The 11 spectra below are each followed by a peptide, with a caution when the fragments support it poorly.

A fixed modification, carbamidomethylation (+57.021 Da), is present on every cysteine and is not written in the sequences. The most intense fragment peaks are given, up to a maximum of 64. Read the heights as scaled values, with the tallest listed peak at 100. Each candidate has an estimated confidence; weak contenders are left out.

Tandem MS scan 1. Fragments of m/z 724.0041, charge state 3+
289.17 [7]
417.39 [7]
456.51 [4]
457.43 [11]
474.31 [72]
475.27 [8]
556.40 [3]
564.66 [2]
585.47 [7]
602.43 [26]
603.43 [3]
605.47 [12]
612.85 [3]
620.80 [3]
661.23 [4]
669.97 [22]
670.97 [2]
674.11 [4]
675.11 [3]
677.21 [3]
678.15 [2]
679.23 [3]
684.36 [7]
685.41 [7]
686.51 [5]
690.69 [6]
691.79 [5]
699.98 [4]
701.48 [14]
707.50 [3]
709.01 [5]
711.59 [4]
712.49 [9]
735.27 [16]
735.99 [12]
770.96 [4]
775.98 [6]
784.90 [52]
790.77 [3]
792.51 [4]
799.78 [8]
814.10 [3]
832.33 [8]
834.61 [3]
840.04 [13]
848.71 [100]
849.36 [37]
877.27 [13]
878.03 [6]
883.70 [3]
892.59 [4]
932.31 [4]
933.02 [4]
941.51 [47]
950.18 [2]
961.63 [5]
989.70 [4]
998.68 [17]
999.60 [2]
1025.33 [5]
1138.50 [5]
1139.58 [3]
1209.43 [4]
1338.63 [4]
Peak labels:
| m/z | ion |
|---|---|
| 289.17 | y2 |
| 417.39 | y3 |
| 474.31 | y4 |
| 475.27 | y4+i |
| 602.43 | y5 |
| 603.43 | y5+i |
| 605.47 | b10^2 |
| 669.97 | b11^2 |
| 701.48 | y6 |
| 735.27 | b12^2 |
| 784.90 | b13^2 |
| 840.04 | b14-18^2 |
| 848.71 | b14^2 |
| 877.27 | b15^2 |
| 892.59 | b16-98^2 |
| 941.51 | b16^2 |
| 961.63 | y8 |
| 998.68 | b17^2 |
| 1138.50 | b9 |
| 1139.58 | b9+i |
| 1338.63 | b11 |
Best match: TRTS[Phospho]QEELLAEMVQGQNR (low, 55%); TRT[Phospho]SQEELLAEMVQGQNR (very low, 20%); T[Phospho]RTSQEELLAEMVQGQNR (very low, 20%)
Taxon: Mus musculus

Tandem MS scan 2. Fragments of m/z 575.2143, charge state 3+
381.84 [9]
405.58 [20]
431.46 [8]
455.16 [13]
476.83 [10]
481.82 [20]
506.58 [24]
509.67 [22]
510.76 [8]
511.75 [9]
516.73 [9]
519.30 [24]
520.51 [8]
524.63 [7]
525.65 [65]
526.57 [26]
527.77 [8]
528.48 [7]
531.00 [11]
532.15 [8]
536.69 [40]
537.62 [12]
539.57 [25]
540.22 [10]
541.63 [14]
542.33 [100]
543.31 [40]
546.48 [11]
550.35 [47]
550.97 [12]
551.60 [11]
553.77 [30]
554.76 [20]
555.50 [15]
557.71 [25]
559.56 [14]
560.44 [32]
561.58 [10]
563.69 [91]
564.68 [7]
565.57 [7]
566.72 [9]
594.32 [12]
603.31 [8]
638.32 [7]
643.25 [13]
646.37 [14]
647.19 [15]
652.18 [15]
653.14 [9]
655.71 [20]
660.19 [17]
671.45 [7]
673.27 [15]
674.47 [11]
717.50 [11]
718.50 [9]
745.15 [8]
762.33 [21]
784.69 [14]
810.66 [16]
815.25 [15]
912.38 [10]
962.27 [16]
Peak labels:
| m/z | ion |
|---|---|
| 381.84 | y6^2 |
| 455.16 | y7^2 |
| 481.82 | b7^2 |
| 519.30 | y4 |
| 536.69 | y8^2 |
| 542.33 | precursor-98^3 |
| 603.31 | b9^2 |
| 647.19 | y5 |
| 652.18 | b5 |
| 660.19 | b10^2 |
| 762.33 | y6 |
| 815.25 | b6 |
| 962.27 | b7 |
Best match: QNS[Phospho]LEYM[Oxidation]DQNDDR (very high, 98%)
Mods: phosphorylation on S3 and oxidation on M7; Taxon: Mus musculus

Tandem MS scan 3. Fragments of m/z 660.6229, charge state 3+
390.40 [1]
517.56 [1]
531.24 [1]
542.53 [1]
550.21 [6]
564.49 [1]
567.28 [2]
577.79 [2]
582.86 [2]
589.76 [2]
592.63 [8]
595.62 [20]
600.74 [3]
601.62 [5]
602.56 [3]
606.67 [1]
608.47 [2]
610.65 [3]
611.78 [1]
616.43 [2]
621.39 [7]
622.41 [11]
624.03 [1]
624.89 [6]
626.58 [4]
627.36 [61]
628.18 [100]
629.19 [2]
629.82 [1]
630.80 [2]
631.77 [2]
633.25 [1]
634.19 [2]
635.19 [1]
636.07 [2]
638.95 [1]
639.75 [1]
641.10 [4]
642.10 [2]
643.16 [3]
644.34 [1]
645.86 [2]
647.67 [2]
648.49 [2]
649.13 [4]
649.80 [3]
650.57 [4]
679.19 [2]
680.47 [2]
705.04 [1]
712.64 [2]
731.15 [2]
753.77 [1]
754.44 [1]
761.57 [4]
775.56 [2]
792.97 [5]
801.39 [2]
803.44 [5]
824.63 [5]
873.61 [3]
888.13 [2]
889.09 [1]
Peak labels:
| m/z | ion |
|---|---|
| 621.39 | b10^2 |
| 628.18 | precursor-98^3 |
| 641.10 | b11-98^2 |
| 761.57 | y12^2 |
| 803.44 | b13^2 |
| 824.63 | y14-98^2 |
| 873.61 | y14^2 |
Best match: SFGS[Phospho]PNRAYT[Phospho]HQVVTR (low, 50%); SFGS[Phospho]PNRAY[Phospho]THQVVTR (very low, 35%); S[Phospho]FGSPNRAYT[Phospho]HQVVTR (very low, 5%)
Taxon: Mus musculus

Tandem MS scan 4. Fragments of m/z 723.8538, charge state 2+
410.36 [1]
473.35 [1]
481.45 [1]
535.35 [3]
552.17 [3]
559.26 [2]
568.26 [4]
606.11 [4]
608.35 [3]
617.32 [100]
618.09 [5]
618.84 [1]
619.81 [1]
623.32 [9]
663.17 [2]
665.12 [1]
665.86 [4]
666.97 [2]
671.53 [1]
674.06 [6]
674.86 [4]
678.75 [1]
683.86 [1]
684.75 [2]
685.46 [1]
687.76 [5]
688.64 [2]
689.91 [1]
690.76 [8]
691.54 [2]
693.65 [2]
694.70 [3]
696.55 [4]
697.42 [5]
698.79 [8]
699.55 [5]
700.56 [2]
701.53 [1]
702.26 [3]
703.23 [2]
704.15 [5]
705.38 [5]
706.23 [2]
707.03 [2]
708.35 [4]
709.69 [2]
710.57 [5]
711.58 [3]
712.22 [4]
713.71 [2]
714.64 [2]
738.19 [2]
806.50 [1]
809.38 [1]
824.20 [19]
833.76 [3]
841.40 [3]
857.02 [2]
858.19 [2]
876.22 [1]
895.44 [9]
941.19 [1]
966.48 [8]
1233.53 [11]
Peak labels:
| m/z | ion |
|---|---|
| 535.35 | b6-17 |
| 552.17 | b6 |
| 617.32 | y12^2 |
| 623.32 | b7 |
| 702.26 | b8-18 |
| 824.20 | y7 |
| 895.44 | y8 |
| 966.48 | y9 |
| 1233.53 | y12 |
Best match: NVPGLAAPSS[Phospho]PTQK (moderate, 75%); NVPGLAAPS[Phospho]SPTQK (very low, 15%)
Taxon: Mus musculus

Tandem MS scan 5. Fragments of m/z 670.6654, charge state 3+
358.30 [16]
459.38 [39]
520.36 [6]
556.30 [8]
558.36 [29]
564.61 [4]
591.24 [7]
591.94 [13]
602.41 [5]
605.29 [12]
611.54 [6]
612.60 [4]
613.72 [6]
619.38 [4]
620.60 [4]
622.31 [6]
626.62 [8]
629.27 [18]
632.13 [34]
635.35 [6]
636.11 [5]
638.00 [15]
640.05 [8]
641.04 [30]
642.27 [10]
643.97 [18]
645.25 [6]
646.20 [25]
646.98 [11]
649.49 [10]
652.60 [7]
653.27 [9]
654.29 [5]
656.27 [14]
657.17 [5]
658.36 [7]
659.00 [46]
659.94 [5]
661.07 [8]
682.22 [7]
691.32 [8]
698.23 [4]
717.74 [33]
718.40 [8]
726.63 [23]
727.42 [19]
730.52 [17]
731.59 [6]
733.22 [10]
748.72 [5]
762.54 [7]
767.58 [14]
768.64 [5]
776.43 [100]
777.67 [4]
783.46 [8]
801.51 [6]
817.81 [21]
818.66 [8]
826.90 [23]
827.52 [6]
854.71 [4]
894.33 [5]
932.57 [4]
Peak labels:
| m/z | ion |
|---|---|
| 358.30 | y3 |
| 459.38 | y4 |
| 520.36 | b9^2 |
| 556.30 | b11-98^2 |
| 558.36 | y5 |
| 591.94 | b12-98^2 |
| 641.04 | b12^2 |
| 730.52 | y7 |
| 731.59 | y7+i |
| 767.58 | b15-18^2 |
| 776.43 | b15^2 |
| 801.51 | y8 |
| 826.90 | b16^2 or b17-98^2 |
| 932.57 | b18^2 |
Best match: VS[Phospho]ESEGKLEGLATAVTPNK (low, 60%); VSES[Phospho]EGKLEGLATAVTPNK (low, 40%)
Taxon: Mus musculus

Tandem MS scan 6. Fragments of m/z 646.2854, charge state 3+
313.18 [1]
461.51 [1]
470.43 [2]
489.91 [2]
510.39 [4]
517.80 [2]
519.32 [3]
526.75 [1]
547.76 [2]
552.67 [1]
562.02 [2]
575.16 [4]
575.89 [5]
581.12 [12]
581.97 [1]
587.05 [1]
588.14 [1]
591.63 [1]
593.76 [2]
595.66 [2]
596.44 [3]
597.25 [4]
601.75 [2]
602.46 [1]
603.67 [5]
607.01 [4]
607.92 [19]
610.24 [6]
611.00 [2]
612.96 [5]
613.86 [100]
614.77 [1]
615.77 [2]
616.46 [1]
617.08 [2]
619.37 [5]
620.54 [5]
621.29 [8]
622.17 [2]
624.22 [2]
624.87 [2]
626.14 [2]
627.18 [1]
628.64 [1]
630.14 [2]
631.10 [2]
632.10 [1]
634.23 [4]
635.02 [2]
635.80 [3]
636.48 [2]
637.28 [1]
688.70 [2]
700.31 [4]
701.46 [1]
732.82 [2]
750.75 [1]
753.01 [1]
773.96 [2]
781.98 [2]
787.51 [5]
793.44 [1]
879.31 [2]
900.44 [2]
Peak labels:
| m/z | ion |
|---|---|
| 519.32 | b8^2 |
| 575.89 | b9^2 |
| 613.86 | precursor-98^3 |
| 700.31 | y6 |
| 701.46 | y6+i |
| 787.51 | y7 |
| 900.44 | y8 |
Best match: S[Phospho]SRRSS[Phospho]SELSPEVVEK (very low, 10%); S[Phospho]SRRS[Phospho]SSELSPEVVEK (very low, 10%); S[Phospho]SRRSSS[Phospho]ELSPEVVEK (very low, 10%); SS[Phospho]RRS[Phospho]SSELSPEVVEK (very low, 10%)

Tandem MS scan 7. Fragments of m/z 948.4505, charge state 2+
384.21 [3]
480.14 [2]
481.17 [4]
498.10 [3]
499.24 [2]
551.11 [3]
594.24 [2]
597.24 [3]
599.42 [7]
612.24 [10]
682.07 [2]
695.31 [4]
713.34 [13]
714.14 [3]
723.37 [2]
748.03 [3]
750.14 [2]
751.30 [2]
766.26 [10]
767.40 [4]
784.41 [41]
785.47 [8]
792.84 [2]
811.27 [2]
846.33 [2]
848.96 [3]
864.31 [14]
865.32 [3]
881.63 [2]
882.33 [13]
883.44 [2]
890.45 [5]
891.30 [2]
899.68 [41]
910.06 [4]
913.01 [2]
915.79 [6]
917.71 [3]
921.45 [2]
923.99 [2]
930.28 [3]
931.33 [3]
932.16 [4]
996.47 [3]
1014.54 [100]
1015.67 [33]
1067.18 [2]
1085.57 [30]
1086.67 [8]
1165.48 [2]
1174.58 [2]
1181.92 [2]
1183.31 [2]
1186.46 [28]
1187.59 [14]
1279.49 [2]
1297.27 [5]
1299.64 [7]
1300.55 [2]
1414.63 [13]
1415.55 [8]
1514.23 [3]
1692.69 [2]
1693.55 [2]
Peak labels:
| m/z | ion |
|---|---|
| 384.21 | b4-98 |
| 499.24 | b5-98 |
| 597.24 | b5 |
| 599.42 | y7 |
| 612.24 | b6-98 |
| 695.31 | y8-18 |
| 713.34 | y8 or b7-98 |
| 784.41 | b8-98 |
| 785.47 | b8-98+i |
| 811.27 | b7 |
| 864.31 | b8-18 |
| 882.33 | b8 |
| 883.44 | b8+i |
| 899.68 | precursor-98^2 |
| 996.47 | y11-18 |
| 1014.54 | y11 |
| 1015.67 | y11+i |
| 1085.57 | y12 or b11-98 |
| 1165.48 | b11-18 |
| 1186.46 | y13 |
| 1187.59 | y13+i |
| 1279.49 | b12-18 |
| 1299.64 | y14 |
| 1300.55 | y14+i |
| 1414.63 | y15 |
| 1415.55 | y15+i |
| 1692.69 | b17 |
| 1693.55 | b17+i |
Best match: SQS[Phospho]VDITAPGFNPLGGAGK (moderate, 70%); S[Phospho]QSVDITAPGFNPLGGAGK (very low, 25%)
Taxon: Mus musculus

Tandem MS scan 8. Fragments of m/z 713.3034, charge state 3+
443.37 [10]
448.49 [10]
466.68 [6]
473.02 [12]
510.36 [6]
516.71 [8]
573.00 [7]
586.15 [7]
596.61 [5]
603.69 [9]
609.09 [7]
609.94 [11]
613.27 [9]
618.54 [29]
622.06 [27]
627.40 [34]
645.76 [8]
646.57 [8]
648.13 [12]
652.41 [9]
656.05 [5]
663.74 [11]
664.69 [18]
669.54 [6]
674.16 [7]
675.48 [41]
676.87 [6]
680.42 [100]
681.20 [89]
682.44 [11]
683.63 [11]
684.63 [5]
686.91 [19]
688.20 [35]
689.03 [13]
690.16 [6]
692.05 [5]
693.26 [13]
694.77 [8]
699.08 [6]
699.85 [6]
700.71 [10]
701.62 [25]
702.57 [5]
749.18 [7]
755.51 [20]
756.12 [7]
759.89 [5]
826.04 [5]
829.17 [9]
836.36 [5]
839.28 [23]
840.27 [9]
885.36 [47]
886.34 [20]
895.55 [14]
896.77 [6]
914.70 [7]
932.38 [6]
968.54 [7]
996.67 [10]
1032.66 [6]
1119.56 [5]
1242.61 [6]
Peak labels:
| m/z | ion |
|---|---|
| 443.37 | y8^2 |
| 466.68 | b8^2 |
| 510.36 | b9^2 |
| 516.71 | y9^2 |
| 603.69 | y11^2 |
| 622.06 | b5 |
| 627.40 | b11^2 |
| 675.48 | b12^2 |
| 680.42 | precursor-98^3 |
| 839.28 | b15^2 |
| 885.36 | y8 |
| 886.34 | y8+i |
| 932.38 | b8 |
| 996.67 | b18^2 |
| 1032.66 | y9 |
| 1119.56 | y10 |
Best match: S[Phospho]HSTEPNVSSFPNDPSPMK (low, 45%); SHS[Phospho]TEPNVSSFPNDPSPMK (very low, 35%); SHST[Phospho]EPNVSSFPNDPSPMK (very low, 15%)
Taxon: Mus musculus

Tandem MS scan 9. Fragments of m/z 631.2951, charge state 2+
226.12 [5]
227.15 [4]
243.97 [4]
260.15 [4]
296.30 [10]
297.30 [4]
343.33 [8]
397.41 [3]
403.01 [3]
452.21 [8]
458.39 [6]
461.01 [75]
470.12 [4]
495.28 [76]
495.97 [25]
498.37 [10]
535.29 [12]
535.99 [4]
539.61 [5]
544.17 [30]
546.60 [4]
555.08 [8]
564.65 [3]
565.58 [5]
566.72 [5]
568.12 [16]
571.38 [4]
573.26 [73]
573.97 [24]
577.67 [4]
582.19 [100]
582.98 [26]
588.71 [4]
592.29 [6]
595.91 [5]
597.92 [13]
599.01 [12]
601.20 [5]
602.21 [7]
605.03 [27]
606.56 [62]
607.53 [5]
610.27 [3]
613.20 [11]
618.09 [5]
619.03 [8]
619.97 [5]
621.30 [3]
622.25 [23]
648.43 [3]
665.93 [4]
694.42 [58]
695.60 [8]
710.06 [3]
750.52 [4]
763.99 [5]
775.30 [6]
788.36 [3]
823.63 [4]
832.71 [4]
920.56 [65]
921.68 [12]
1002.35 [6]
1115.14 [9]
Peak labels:
| m/z | ion |
|---|---|
| 243.97 | b3-98 |
| 260.15 | y2 |
| 461.01 | y8^2 |
| 470.12 | b5-98 |
| 495.28 | y9-98^2 |
| 498.37 | y4 |
| 535.29 | y9-18^2 |
| 544.17 | y9^2 |
| 568.12 | b5 |
| 582.19 | precursor-98^2 |
| 622.25 | precursor-18^2 |
| 694.42 | y6 |
| 695.60 | y6+i |
| 920.56 | y8 |
| 921.68 | y8+i |
| 1002.35 | b9 |
Best match: SSS[Phospho]PEPVTHLK (very high, 99%)
Mods: phosphorylation on S3; Taxon: Mus musculus

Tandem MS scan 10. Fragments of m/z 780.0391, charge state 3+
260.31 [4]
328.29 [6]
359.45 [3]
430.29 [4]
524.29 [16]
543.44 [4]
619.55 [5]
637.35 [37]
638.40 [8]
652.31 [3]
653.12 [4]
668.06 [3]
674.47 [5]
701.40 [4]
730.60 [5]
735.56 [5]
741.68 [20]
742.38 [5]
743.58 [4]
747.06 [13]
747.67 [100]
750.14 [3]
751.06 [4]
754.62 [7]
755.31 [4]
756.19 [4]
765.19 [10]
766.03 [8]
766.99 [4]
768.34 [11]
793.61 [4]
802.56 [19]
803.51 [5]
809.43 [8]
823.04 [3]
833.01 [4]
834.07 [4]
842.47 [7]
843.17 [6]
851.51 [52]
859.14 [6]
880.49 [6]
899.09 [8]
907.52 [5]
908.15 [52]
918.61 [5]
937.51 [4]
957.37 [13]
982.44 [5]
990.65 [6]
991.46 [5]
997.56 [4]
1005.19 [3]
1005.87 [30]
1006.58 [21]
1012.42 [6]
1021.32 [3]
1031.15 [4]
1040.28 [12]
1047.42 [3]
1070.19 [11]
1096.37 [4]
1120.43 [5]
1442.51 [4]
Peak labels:
| m/z | ion |
|---|---|
| 260.31 | y2 |
| 328.29 | b3 |
| 430.29 | y4 |
| 524.29 | b5 |
| 543.44 | y5 |
| 637.35 | b6 |
| 638.40 | b6+i |
| 652.31 | y12-98^2 |
| 674.47 | y6 |
| 701.40 | y12^2 |
| 747.67 | precursor-98^3 |
| 765.19 | y13^2 |
| 768.34 | b14^2 |
| 802.56 | y15-98^2 |
| 809.43 | b8 |
| 823.04 | y14^2 |
| 833.01 | b15^2 |
| 851.51 | y15^2 |
| 859.14 | y16-98^2 |
| 908.15 | y16^2 |
| 918.61 | y8 |
| 937.51 | b9 |
| 957.37 | y17^2 |
| 1005.87 | y18^2 |
| 1040.28 | b19^2 |
| 1047.42 | b20-98^2 |
| 1070.19 | y19^2 |
Best match: AKQPVIGDQNS[Phospho]DSDEMLAVLK (moderate, 80%); AKQPVIGDQNSDS[Phospho]DEMLAVLK (very low, 15%)
Taxon: Mus musculus

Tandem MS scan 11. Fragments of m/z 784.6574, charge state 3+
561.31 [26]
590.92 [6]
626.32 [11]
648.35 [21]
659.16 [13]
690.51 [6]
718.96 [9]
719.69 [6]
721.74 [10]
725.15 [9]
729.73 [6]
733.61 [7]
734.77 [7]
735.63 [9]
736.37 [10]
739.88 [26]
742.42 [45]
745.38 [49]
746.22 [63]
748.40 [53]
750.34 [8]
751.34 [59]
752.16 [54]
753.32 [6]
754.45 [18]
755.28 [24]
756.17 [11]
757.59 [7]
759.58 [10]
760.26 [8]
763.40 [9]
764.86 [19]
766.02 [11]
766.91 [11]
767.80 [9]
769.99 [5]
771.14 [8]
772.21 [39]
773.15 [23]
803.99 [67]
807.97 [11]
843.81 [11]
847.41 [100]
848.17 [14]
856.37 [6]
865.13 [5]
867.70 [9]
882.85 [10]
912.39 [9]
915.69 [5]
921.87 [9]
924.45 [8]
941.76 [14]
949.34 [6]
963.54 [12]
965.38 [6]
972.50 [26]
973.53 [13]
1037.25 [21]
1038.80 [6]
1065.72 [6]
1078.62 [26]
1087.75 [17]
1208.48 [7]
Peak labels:
| m/z | ion |
|---|---|
| 561.31 | b6-98 |
| 590.92 | y9^2 |
| 626.32 | y10^2 |
| 648.35 | b7-98 |
| 659.16 | b6 |
| 729.73 | b14-98^2 |
| 745.38 | b8-98 |
| 746.22 | b7 |
| 755.28 | y12^2 |
| 769.99 | b14-18^2 |
| 803.99 | y13^2 |
| 847.41 | y14^2 |
| 924.45 | y7 |
| 949.34 | y16^2 |
| 965.38 | b17^2 |
| 972.50 | b9 |
| 973.53 | b9+i |
| 1038.80 | b18^2 |
Best match: SLSS[Phospho]GFSPEEAQQQDEEFEK (very low, 30%); SLS[Phospho]SGFSPEEAQQQDEEFEK (very low, 30%); S[Phospho]LSSGFSPEEAQQQDEEFEK (very low, 25%)
Taxon: Mus musculus

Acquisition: Source organism: Mus musculus. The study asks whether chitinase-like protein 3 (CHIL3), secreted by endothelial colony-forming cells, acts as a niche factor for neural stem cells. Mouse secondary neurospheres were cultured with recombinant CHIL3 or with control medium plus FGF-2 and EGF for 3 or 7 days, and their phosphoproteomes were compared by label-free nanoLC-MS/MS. Peptides were produced with trypsin as the protease. Instrument = LTQ Orbitrap. Low-resolution MS/MS; allow 0.5 m/z on fragment masses.